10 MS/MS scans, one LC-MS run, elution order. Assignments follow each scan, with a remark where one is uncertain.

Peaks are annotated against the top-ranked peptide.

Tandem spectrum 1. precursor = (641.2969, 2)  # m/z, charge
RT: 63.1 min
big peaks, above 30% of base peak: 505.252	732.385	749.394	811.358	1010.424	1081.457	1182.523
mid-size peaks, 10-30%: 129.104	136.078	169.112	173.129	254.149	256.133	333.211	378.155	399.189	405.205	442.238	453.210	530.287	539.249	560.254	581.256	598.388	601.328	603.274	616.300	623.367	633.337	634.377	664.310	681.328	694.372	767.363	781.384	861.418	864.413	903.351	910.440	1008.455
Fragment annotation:
mz,ion
173.129,a2
254.149,b3-H2O
333.211,y3
505.252,y5
732.385,y7
861.418,y8
1010.424,y9
1081.457,y10
Hits: {"VTAC[+45.9877]EVQGDSVK": "90%"}

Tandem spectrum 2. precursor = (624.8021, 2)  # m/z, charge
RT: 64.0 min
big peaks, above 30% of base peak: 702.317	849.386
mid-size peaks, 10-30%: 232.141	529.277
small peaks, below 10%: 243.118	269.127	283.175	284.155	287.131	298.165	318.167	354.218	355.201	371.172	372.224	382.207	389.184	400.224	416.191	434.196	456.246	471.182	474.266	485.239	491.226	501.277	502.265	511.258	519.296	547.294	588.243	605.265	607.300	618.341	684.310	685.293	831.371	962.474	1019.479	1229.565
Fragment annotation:
mz,ion
232.141,y2
269.127,b4-H2O
287.131,b4
372.224,a5
382.207,b5-H2O
400.224,b5
416.191,y4-H2O
434.196,y4
471.182,int. PNGSD
491.226,y5
519.296,a6
529.277,b6-H2O
547.294,b6
588.243,y6-NH3
605.265,y6
684.310,y7-H2O
685.293,y7-NH3
702.317,y7
831.371,y8-H2O
849.386,y8
962.474,y9
1019.479,y10
Hits: {"AGTGLFPNGSDGR": "99%"}
Monoisotopic mass: 1247.5895 Da
Residues whose order the peaks leave open: A1-T3, S10-D11, G12-R13

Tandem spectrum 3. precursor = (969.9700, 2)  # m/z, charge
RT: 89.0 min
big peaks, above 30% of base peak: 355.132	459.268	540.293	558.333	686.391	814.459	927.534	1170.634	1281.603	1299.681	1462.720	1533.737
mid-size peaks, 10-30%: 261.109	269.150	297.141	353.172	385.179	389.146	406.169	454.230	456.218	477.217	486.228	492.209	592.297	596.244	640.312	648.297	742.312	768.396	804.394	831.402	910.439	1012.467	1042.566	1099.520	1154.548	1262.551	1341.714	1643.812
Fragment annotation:
mz,ion
389.146,b3-NH3
406.169,b3
459.268,y4
477.217,b4
492.209,int. QAYE
558.333,y5
686.391,y6
814.459,y7
831.402,y14++
927.534,y8
1042.566,y9
1170.634,y10
1299.681,y11
1462.720,y12
1533.737,y13
1643.812,y14-H2O
Hits: {"YNQAYEQDLQQVGVQR": "99%"}
Monoisotopic mass: 1937.9232 Da
Residues whose order the peaks leave open: Y1-N2, G13-R16

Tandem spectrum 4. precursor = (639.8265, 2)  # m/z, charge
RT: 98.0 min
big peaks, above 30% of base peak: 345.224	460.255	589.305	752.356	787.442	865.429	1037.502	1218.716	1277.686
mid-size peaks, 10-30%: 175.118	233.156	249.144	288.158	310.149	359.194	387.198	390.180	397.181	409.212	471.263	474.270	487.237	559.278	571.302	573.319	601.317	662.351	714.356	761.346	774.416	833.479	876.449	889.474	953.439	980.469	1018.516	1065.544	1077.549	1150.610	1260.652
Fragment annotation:
mz,ion
175.118,y1
345.224,y3
460.255,y4
589.305,y5
752.356,y6
865.429,y7
980.469,y8
1037.502,y9
Hits: {"QIGDLYEDVAR": "90%"}
Monoisotopic mass: 1277.6252 Da
Residues whose order the peaks leave open: Q1-I2, V9-A10

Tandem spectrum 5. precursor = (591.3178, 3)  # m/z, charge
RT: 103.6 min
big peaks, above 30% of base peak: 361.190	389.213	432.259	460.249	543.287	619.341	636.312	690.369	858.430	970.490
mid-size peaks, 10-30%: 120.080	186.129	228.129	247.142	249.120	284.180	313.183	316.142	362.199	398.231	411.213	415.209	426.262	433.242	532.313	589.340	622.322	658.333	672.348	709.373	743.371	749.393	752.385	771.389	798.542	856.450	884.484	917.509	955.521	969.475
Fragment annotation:
mz,ion
362.199,y4
433.242,y5
532.313,y6
619.341,y7
690.369,y8
917.509,y10
Hits: {"KLAEENGINIASVAGTGK": "45%", "KIAEENGINIASVAGTGK": "45%"}

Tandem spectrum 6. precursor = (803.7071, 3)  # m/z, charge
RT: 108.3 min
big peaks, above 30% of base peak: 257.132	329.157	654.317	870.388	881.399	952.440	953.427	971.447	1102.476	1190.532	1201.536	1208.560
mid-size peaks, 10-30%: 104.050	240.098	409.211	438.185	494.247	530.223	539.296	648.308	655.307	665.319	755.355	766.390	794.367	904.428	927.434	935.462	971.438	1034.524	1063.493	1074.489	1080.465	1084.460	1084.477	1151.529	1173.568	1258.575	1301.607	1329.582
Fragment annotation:
mz,ion
104.050,immonium M
329.157,b3
409.211,y3
539.296,b5
648.308,y5-NH3
654.317,b6
665.319,y5
755.355,b7
794.367,y6
870.388,b8
881.399,y7
952.440,y8
953.427,b9-H2O
971.447,b9
1074.489,b20++
1084.477,b10-H2O
1102.476,b10
1151.529,y10
1190.532,y11-H2O
1201.536,b11
1208.560,y11
1258.575,b12
Hits: {"RGDPLDTDTMVGAQASEQQFDK": "99%"}
Monoisotopic mass: 2408.0914 Da
Residues whose order the peaks leave open: R1-D3, P4-L5, A13-Q14, D21-K22

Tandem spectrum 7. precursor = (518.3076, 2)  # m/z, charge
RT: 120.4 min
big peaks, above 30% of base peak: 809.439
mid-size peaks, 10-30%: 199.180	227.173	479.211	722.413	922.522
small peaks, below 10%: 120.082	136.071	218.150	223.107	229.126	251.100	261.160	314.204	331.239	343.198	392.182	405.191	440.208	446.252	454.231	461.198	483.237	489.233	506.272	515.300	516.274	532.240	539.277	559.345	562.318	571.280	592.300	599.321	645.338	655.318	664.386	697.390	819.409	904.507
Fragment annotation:
mz,ion
199.180,a2
218.150,y2
223.107,int. SY-CO
227.173,b2
251.100,int. SY
314.204,b3
331.239,y3
392.182,int. YLD
446.252,y4
479.211,int. SYLD
559.345,y5
722.413,y6
809.439,y7
904.507,y8-H2O
922.522,y8
Hits: {"ILSYLDIAK": "99%"}
Monoisotopic mass: 1034.6012 Da
Residues whose order the peaks leave open: A8-K9

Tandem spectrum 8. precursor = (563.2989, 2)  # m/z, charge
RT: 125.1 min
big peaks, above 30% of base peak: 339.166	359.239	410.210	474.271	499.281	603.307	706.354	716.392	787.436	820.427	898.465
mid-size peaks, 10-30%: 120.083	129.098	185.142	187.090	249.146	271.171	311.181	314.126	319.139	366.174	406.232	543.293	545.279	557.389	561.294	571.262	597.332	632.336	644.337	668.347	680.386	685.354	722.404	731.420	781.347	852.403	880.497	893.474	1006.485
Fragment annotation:
mz,ion
339.166,b3
359.239,y3
474.271,y4
603.307,y5
716.392,y6
787.436,y7
Hits: {"(-17.03)-QNLALEDALR": "99%"}
Monoisotopic mass: 1124.5826 Da
Residues whose order the peaks leave open: Q1-L3, A8-R10

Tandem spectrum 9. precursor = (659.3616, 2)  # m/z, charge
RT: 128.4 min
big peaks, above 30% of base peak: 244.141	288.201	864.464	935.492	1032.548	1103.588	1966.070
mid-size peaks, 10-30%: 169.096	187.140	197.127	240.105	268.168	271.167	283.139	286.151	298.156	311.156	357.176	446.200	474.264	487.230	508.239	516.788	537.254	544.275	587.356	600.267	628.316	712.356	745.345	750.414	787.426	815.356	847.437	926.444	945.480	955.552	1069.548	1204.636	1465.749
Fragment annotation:
mz,ion
169.096,int. AP
187.140,a2
197.127,b2-H2O
268.168,b3-H2O
283.139,int. PAN
288.201,y2
446.200,int. PANY
474.264,y4
587.356,y5
750.414,y6
847.437,y7-NH3
864.464,y7
935.492,y8
1032.548,y9
1103.588,y10
1204.636,y11
Hits: {"ITAPANYLADLR": "99%"}
Monoisotopic mass: 1316.7089 Da
Residues whose order the peaks leave open: A9-D10, L11-R12

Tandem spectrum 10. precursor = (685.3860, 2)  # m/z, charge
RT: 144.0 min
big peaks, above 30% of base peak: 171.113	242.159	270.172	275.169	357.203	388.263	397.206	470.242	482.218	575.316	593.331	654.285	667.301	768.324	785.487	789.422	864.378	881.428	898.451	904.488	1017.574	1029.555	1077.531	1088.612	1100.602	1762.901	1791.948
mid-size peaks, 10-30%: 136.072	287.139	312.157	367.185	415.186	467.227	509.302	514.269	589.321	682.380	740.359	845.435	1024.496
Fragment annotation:
mz,ion
171.113,b2
275.169,y3
785.487,y8
1029.555,y10
1100.602,y11
Hits: {"VAVADEVGQLLGAK": "90%"}
Monoisotopic mass: 1368.7613 Da
Residues whose order the peaks leave open: V1-A2, D5-E6, V7-L11, G12-K14

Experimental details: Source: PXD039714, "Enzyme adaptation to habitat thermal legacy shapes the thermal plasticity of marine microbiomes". Sample details: organism: marine sediment microbial community; material: marine sediment proteome. Proteolysis: trypsin. Spectra from TripleTOF 5600.